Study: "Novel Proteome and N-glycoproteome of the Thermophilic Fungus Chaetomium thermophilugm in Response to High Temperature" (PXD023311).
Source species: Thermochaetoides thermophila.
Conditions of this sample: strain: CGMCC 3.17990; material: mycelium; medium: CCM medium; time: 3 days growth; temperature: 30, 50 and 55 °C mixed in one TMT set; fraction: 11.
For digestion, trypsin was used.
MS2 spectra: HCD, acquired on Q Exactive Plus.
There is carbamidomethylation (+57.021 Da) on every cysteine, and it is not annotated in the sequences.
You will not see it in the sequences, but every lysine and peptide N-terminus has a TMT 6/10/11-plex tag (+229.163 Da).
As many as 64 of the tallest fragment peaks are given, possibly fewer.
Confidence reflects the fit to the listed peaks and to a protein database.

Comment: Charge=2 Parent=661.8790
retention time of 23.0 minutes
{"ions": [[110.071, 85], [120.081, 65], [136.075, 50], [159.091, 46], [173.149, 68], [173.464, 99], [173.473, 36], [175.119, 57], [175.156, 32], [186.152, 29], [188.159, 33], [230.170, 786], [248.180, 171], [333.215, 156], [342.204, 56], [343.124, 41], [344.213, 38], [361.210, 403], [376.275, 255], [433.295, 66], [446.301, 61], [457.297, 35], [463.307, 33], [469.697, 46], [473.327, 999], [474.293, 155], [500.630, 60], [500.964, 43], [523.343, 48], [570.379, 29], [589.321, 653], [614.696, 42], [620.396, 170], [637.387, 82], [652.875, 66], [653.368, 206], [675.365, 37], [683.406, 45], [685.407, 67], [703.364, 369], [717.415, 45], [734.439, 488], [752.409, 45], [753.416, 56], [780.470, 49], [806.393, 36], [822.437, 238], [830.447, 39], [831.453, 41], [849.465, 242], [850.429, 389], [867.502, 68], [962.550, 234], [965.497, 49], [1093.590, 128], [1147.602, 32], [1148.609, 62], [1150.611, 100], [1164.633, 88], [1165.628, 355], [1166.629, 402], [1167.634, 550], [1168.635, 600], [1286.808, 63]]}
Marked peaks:
120.081	imm F
230.170	whole tag
333.215	a1+
361.210	b1+
376.275	y1+
446.301	a2+
473.327	y2+
474.293	b2+
589.321	b3+
620.396	y3+
652.875	precursor-H2O++
653.368	precursor-NH3++
675.365	a4+
703.364	b4+
717.415	y4-NH3+
734.439	y4+
822.437	a5+
831.453	y5-H2O+
849.465	y5+
850.429	b5+
962.550	y6+
Top candidate: MIDNFPK
Confidence: firm
Elemental formula: C55[13C]8H101N11[15N]2O15S
Calculated mass: 1321.7470 Da
Precursor mass error: -2.7 ppm
Explained intensity: 59%
Source protein: Citrate synthase (CTHT_0010810, G0S0Q0)
Location: 157-163
Organism: Chaetomium thermophilum
Precursor neutral mass: 1321.743 Da